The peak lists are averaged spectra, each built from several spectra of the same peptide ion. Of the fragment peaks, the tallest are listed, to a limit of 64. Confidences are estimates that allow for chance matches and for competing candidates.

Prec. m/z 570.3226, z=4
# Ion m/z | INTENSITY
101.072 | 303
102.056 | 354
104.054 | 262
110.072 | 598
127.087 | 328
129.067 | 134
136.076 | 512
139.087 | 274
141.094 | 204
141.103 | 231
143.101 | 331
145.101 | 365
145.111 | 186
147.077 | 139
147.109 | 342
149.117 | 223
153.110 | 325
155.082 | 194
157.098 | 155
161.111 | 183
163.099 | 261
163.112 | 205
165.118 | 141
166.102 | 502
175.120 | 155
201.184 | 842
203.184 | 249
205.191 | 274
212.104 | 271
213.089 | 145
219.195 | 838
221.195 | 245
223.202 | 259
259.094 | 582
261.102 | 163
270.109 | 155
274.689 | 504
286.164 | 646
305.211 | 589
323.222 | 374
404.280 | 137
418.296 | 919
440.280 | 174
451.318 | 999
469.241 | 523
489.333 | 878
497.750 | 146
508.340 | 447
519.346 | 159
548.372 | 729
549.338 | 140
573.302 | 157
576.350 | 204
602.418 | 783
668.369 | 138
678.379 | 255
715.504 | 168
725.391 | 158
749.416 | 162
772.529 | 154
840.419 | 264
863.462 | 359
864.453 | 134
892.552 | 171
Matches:
- (+304.21)-LMEANPNAGIIQSSPK(+304.21) (confidence 90%)
Bonds covered: 7 of 15
From protein: Glucans biosynthesis glucosyltransferase H (mdoH, P62517)
Assigned peaks:
immonium Q: 101.072
immonium E: 102.056
immonium M: 104.054
y2^2: 274.689
cleaved tag: 305.211
b1: 418.296
y1: 451.318
y2: 548.372
b2: 549.338
b3: 678.379
b4: 749.416
b5: 863.462
b5 isotope: 864.453

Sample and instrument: This sample is of Escherichia coli origin. Fragmentation by HCD.